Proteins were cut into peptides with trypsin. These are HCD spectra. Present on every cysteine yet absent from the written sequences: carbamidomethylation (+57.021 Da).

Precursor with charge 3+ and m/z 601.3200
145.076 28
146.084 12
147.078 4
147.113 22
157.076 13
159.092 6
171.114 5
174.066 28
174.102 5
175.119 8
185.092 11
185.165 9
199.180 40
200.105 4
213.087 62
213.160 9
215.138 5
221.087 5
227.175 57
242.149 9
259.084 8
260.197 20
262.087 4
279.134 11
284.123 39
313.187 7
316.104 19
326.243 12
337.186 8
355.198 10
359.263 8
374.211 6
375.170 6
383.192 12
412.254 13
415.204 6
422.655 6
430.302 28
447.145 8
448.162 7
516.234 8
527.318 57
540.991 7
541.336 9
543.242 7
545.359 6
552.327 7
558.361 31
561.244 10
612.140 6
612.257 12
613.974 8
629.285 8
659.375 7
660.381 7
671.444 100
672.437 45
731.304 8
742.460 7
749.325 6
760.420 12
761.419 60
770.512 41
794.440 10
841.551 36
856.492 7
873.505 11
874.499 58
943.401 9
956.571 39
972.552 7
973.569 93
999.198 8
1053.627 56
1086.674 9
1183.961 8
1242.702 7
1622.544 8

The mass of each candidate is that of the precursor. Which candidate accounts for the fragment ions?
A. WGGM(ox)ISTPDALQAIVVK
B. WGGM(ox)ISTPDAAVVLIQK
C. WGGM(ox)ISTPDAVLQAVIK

Candidate C.

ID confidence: 0.99
Matched peaks: 147.113 y1+; 260.197 y2+; 359.263 y3+; 430.302 y4+; 558.361 y5+; 671.444 y6+; 770.512 y7+; 841.551 y8+; 956.571 y9+; 1053.627 y10+; 527.318 y10++; 448.162 b4+; 561.244 b5+; 749.325 b7+; 541.336 y5-NH3+; 543.242 b5-H2O+; 943.401 b9-H2O+; 262.087 internal-GGM(ox); 284.123 internal-PDA; 313.187 internal-LQA; 375.170 internal-GGM(ox)I; 383.192 internal-PDAV; 412.254 internal-AVLQ; 159.092 immonium W